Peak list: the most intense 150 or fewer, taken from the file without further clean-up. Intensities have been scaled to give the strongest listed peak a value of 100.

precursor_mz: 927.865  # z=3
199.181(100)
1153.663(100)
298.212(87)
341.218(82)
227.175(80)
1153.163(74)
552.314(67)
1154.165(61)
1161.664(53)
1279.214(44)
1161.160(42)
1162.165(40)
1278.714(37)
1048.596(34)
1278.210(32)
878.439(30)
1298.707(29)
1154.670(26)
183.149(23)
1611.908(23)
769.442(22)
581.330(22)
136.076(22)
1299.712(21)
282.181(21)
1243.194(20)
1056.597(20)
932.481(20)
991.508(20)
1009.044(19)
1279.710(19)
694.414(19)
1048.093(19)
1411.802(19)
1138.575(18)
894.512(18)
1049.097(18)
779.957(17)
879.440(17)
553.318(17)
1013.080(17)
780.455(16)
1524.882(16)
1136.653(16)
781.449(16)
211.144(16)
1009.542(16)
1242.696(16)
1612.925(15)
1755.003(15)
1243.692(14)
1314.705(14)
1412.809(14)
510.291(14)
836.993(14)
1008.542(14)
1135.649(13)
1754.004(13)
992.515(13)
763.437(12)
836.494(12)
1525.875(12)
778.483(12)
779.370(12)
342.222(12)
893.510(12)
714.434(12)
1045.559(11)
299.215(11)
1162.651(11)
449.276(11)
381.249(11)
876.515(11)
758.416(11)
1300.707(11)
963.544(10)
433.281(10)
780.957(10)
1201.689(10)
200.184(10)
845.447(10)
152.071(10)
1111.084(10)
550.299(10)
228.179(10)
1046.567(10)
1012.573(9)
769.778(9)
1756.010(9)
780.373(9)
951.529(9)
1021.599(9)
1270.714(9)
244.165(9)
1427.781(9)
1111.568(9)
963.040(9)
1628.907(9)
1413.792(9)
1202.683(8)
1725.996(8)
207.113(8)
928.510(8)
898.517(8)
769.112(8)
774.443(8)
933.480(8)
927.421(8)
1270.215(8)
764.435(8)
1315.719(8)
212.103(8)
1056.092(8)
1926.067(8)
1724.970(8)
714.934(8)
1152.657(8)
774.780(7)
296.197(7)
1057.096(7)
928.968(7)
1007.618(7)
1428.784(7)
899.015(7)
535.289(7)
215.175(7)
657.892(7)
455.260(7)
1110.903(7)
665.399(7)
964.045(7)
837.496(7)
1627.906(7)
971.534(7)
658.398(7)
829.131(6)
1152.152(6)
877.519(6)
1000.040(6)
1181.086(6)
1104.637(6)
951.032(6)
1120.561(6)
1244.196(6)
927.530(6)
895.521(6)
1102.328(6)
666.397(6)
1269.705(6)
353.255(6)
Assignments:
- Imm-Y, 136.076
- internal LP-CO, 183.149
- a2, 199.181
- a2 isotope, 200.184
- internal LP, 211.144
- internal PN, 212.103
- b2, 227.175
- b2 isotope, 228.179
- y2, 244.165
- b3, 298.212
- b3 isotope, 299.215
- y3, 341.218
- y3 isotope, 342.222
- y4, 455.260
- y5-NH3, 535.289
- y5, 552.314
- y5 isotope, 553.318
- y6, 665.399
- y6 isotope, 666.397
- y7, 778.483
- y8, 893.510
- y16++, 898.517
- y16++ isotope, 899.015
- y17++, 963.040
- y17++ isotope, 963.544
- y17++ 2nd isotope, 964.045
- y18++, 1012.573
- y18++ isotope, 1013.080
- y9, 1021.599
- y19++, 1048.093
- y19++ isotope, 1048.596
- y19++ 2nd isotope, 1049.097
- y20++, 1104.637
- y10, 1135.649
- y10 isotope, 1136.653
- y21-H2O++, 1152.152
- y21-H2O++ isotope, 1152.657
- y21++, 1161.160
- y21++ isotope, 1161.664
- y21++ 2nd isotope, 1162.165
- y22++, 1242.696
- y22++ isotope, 1243.194
- y22++ 2nd isotope, 1243.692
- y22++ 3rd isotope, 1244.196
- b23++, 1269.705
- b23++ isotope, 1270.215
- b23++ 2nd isotope, 1270.714
- y23++, 1278.210
- y23++ isotope, 1278.714
- y23++ 2nd isotope, 1279.214
- y23++ 3rd isotope, 1279.710
- y11, 1298.707
- y11 isotope, 1299.712
- y11 2nd isotope, 1300.707
- y12, 1411.802
- y12 isotope, 1412.809
- y13, 1524.882
- y13 isotope, 1525.875
- y14, 1611.908
Leading candidate: LIAYP[Oxidation]IAVEALSLIYNKDLLPNPPK
Reliability: 75%
Neutral mass: 2780.573 Da

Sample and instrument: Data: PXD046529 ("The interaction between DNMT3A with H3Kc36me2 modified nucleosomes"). The specimen is from Homo sapiens. Recorded for this sample: material: recombinant DNMT3A1 (1-427) in complex with H3Kc36me2 nucleosomes; treatment: EDC/sulfo-NHS cross-linking; extract: gel bands above DNMT3A1 1-427, tryptic digest. The protease here was trypsin. MS/MS acquired on Orbitrap Fusion Lumos.